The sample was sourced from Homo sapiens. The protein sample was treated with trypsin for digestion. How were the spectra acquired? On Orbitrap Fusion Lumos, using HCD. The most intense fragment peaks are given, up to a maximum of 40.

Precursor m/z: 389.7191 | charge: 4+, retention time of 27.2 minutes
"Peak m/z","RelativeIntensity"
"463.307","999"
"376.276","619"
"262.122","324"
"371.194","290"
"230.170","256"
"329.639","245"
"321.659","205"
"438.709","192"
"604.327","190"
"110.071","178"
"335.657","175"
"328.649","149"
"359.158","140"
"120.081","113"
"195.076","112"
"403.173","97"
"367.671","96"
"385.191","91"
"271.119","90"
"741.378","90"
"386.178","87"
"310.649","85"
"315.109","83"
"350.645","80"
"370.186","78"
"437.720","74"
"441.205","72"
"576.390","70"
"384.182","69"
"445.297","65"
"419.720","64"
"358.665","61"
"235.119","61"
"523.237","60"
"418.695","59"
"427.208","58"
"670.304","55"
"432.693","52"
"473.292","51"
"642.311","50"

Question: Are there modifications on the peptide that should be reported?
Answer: Yes, the peptide is modified: a TMT 6/10/11-plex tag on K11.

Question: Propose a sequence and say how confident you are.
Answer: NPHNDRFVLSK(tmt), probability 99%

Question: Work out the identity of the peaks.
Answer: 110.07 is immonium H, 120.08 is immonium F, 195.08 is b2-NH3, 230.17 is cleaved tag, 235.12 is int. PH, 358.67 is b6-H2O²⁺, 359.16 is b6-NH3²⁺, 367.67 is b6²⁺, 376.28 is y1, 386.18 is int. NDR, 432.69 is b7-NH3²⁺, 441.21 is b7²⁺, 445.30 is y2-H2O, 463.31 is y2, 523.24 is int. HNDR, 576.39 is y3

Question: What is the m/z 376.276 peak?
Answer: The ion observed at m/z 376.276 is y1. It represents the last residue (K), charge 1+.